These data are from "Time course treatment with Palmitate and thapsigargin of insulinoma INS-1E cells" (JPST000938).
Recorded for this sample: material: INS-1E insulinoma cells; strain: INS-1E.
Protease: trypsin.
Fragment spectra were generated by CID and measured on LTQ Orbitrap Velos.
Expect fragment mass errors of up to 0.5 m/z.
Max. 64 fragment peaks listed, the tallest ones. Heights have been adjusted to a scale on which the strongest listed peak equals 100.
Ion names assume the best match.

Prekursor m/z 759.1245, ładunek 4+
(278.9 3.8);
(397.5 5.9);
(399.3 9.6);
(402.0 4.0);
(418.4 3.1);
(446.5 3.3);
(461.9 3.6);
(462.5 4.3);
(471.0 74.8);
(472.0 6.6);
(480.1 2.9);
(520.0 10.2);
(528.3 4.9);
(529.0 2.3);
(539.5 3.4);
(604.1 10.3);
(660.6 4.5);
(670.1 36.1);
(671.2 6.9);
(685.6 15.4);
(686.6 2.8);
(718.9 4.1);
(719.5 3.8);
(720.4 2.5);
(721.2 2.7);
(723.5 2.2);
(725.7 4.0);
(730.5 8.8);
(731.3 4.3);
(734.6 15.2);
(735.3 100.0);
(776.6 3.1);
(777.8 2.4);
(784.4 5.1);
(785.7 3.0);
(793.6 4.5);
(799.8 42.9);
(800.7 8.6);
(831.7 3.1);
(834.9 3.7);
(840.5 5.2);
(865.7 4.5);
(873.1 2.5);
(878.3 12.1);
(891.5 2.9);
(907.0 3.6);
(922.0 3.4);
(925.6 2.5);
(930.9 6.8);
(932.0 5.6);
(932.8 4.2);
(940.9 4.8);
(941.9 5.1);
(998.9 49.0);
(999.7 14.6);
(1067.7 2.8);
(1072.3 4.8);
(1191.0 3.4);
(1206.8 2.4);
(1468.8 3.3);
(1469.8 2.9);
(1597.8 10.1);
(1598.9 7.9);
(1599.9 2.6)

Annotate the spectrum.
  278.9 y4++
  402.0 b4++
  418.4 b1
  471.0 y8-H3PO4++
  520.0 y8++
  528.3 y9-H3PO4++
  604.1 b7++ or y15-H2O+++
  670.1 y11++ or y12-H3PO4++
  685.6 b8++
  718.9 y12++
  723.5 y5
  793.6 y7-H3PO4
  799.8 b10++
  891.5 y7
  940.9 b13++
  998.9 b14++
  1067.7 y18-H3PO4++
  1191.0 b18-H3PO4++
  1206.8 b7
  1468.8 b9
  1469.8 b9 isotope
  1597.8 b10
  1598.9 b10 isotope

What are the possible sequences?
{"(itraq8)-LIRDFQEYVEPGEDFPAS(ph)PQRR": "95%"}

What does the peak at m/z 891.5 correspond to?
Ion: y7. m/z: 891.5. Corresponds to the last 7 residues (PASPQRR), charge 1+.

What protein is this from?
Cytoplasmic dynein 1 light intermediate chain 1 (Dync1li1, Q9QXU8, Rattus norvegicus), residues 190 to 211.